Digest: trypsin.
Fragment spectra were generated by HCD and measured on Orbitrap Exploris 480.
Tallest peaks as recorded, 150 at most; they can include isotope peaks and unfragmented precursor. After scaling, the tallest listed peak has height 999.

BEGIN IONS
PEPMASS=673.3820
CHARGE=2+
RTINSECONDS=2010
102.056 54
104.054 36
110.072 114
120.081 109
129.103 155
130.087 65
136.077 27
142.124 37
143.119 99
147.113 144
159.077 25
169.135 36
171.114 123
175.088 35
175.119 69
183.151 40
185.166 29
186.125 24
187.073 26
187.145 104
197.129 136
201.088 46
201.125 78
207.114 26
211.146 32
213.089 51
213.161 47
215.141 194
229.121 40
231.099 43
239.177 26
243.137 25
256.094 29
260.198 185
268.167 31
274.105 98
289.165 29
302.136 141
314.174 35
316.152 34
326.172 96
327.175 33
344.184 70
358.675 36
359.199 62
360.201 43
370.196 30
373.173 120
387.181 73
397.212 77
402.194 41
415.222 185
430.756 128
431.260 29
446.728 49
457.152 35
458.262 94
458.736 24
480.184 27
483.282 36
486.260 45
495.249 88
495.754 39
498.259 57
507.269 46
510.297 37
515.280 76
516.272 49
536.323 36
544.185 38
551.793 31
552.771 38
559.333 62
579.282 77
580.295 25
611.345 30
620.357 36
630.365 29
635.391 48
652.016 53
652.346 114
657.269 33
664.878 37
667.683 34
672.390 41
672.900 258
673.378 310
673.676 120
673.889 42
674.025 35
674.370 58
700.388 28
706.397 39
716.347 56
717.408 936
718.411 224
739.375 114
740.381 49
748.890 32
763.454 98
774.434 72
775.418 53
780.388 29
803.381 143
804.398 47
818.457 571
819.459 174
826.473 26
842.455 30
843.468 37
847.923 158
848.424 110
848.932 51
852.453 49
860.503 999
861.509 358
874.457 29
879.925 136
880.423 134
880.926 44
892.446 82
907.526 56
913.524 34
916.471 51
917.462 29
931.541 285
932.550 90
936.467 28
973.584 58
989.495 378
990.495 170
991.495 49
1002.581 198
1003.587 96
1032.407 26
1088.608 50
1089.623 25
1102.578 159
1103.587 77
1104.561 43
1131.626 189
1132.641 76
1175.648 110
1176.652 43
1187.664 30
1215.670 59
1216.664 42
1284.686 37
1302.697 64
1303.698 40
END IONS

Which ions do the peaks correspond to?
175.12 (y1); 289.17 (y3); 507.27 (y5); 620.36 (y6); 717.41 (y7); 818.46 (y8); 931.54 (y9); 1002.58 (y10); 1131.63 (y11); 215.14 (b2); 344.18 (b3); 415.22 (b4); 700.39 (y7-NH3); 913.52 (y9-H2O); 197.13 (b2-H2O); 326.17 (b3-H2O); 397.21 (b4-H2O); 510.30 (b5-H2O); 611.35 (b6-H2O); 187.15 (a2); 673.38 (parent 2+); 302.14 (int. TEA); 314.17 (int. EAL); 102.06 (imm. E); 120.08 (imm. F); 327.18 (b3-H2O isotope); 718.41 (y7 isotope); 819.46 (y8 isotope); 932.55 (y9 isotope); 1003.59 (y10 isotope)

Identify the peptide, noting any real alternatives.
LTEALTPLFAGGR [0.99]
Likely also present: FSIRPAMADLLSHGM(+15.99)DLK [z=3] - 147.11 (y1); 260.20 (y2); 579.28 (y5); 672.39 (b6); 716.35 (y6); 803.38 (y7); 989.50 (b9); 1102.58 (b10); 1215.67 (b11); 1302.70 (b12)